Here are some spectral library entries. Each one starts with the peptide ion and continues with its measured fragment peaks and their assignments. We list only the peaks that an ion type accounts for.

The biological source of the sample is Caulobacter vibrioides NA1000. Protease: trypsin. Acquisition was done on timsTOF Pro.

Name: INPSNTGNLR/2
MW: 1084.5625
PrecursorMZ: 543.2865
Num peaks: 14
228.135 1 b2
412.215 1 b4
459.267 7 y4
477.741 1 y9-H2O^2+
478.230 1 y9-NH3^2+
534.774 2 p-NH3^2+
560.315 13 y5
571.250 3 int(PSNTGN)
674.356 15 y6
744.365 2 y7-NH3
761.389 22 y7
840.428 11 y8-H2O
858.442 100 y8
972.487 7 y9
Assignment confidence: 0.99

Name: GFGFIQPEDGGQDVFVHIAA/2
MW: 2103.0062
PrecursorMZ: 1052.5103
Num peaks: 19
262.117 7 b3
274.174 9 y3
381.191 42 a4
409.188 41 b4
411.238 22 y4
494.277 72 a5
522.272 93 b5
614.809 7 y12^2+
632.313 22 b6-H2O
650.326 100 b6
657.375 21 y6
782.882 7 y15-H2O^2+
871.463 12 y8
915.943 25 b17^2+
991.440 13 b9
1437.681 9 y14-NH3
1454.677 29 y14
1582.754 38 y15
1943.926 39 b18
Assignment confidence: 0.99

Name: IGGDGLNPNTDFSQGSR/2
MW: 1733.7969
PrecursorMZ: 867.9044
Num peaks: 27
319.173 2 y3
343.160 2 b4
372.183 1 a5
382.172 1 b5-H2O
400.181 6 b5
447.232 2 y4
485.269 9 a6
495.255 2 b6-H2O
513.262 4 b6
534.261 4 y5
554.759 2 y10^2+
599.313 3 a7
609.297 2 b7-H2O
610.282 9 b7-NH3
611.779 1 y11^2+
627.308 17 b7
681.325 3 y6
796.353 4 y7
838.399 2 b9
897.401 2 y8
939.464 2 b10
1011.449 2 y9
1091.483 1 y10-NH3
1108.499 25 y10
1222.532 6 y11
1564.699 2 y15
1734.802 100 p
Assignment confidence: 0.99

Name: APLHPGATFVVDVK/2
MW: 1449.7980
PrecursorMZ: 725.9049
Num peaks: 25
228.169 6 y2-H2O
246.184 8 y2
264.172 7 b3-H2O
282.177 5 b3
361.209 5 y3
391.247 22 a4
419.239 64 b4
442.263 7 y4-H2O
460.275 10 y4
516.787 5 y10^2+
573.304 7 b6
576.319 8 y11-H2O^2+
585.321 24 y11^2+
594.304 7 b12-H2O^2+
641.860 8 y12^2+
690.381 21 y13^2+
706.424 4 y6
807.469 5 y7
892.470 4 b9
935.524 7 y9
991.536 9 b10
1032.568 100 y10
1090.591 10 b11
1169.623 5 y11
1205.654 7 b12
Assignment confidence: 0.99